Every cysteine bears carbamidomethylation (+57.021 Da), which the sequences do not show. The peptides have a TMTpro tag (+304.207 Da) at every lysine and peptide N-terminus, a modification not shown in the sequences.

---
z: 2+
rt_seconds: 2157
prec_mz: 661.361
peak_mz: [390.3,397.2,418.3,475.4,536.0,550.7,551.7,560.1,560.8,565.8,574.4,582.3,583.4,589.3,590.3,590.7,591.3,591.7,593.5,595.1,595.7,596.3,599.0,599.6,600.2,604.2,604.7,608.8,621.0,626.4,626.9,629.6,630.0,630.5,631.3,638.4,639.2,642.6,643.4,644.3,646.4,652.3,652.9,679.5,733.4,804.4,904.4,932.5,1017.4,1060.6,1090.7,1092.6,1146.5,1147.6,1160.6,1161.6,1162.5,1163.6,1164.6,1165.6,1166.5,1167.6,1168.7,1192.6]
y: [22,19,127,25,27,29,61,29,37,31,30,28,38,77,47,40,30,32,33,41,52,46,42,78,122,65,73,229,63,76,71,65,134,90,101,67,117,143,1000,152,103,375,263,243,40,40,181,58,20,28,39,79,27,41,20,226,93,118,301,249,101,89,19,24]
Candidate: LGNSGAQQSR
Confidence: almost certain, 99%
Alternative assignments: -
Explained intensity: 15%
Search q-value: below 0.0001
From protein: Glycerol operon regulatory protein (KY5_4014c, A0A291QBM9)
Position in protein: 101-110
Protein's organism: Streptomyces formicae
Order taken from the database: N3-S4, G5-A6
Annotation: b1 at 418.3, b2 at 475.4, y6 at 646.4, parent-18^2 at 652.3, b6 at 804.4, y9 at 904.4, b7 at 932.5, b8 at 1060.6, b9 at 1147.6

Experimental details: The biological source of the sample is Streptomyces formicae. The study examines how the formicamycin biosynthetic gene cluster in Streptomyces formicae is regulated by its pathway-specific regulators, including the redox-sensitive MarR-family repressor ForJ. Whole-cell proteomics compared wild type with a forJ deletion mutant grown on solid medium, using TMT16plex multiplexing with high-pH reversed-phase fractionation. Sample details: material: whole-cell biomass; medium: SFM agar; time: 5 days growth. The digestion used trypsin. MS/MS on Orbitrap Eclipse, fragmentation by CID. The fragment scans are low resolution (about ±0.5 m/z).